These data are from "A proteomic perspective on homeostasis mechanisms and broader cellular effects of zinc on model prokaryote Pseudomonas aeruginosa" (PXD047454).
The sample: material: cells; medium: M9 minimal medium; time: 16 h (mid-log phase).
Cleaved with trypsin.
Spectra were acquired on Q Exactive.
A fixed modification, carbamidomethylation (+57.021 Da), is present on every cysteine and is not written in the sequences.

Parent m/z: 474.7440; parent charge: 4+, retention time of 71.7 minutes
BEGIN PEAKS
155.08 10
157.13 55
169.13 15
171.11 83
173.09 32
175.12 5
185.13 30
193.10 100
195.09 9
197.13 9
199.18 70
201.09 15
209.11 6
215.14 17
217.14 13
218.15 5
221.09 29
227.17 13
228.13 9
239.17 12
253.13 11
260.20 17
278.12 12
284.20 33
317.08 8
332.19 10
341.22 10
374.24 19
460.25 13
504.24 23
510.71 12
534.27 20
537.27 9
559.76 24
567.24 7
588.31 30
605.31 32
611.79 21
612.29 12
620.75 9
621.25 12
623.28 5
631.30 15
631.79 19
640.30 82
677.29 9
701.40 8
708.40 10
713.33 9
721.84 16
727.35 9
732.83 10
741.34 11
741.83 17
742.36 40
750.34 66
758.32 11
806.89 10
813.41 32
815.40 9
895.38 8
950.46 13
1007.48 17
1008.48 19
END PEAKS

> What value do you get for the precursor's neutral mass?
Result 1894.947 Da; calc: (m/z − 1.00728) × 4.

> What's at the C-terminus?
Lysine, symbol K.

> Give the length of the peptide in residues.
Number of residues: 18.

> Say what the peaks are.
157.13 [internal AI-CO], 171.11 [b2], 185.13 [internal AI], 193.10 [internal GY-CO], 195.09 [internal GH], 199.18 [internal II-CO], 221.09 [internal GY], 227.17 [internal II], 228.13 [internal NL], 260.20 [y2], 278.12 [internal GYG], 284.20 [b3], 374.24 [y3], 504.24 [y9++], 534.27 [y4], 559.76 [y10-NH3++], 605.31 [y5], 611.79 [y11++], 631.30 [y12-H2O++], 631.79 [y12-NH3++], 640.30 [y12++], 713.33 [y13-NH3++], 721.84 [y13++], 741.34 [y14-H2O++], 741.83 [y14-NH3++], 742.36 [y6], 750.34 [y14++], 806.89 [y15++], 813.41 [y7], 950.46 [y8], 1007.48 [y9], 1008.48 [y9 iso1]

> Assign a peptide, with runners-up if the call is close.
VAIIGYGSQGHAHACNLK, probability 0.99

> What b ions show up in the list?
b2 and b3.

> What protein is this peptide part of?
Ketol-acid reductoisomerase (NADP(+)) (ilvC, Q9HVA2), residues 19 to 36.

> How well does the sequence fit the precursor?
That is an error of -0.2 ppm, since the calculated m/z is 474.7441.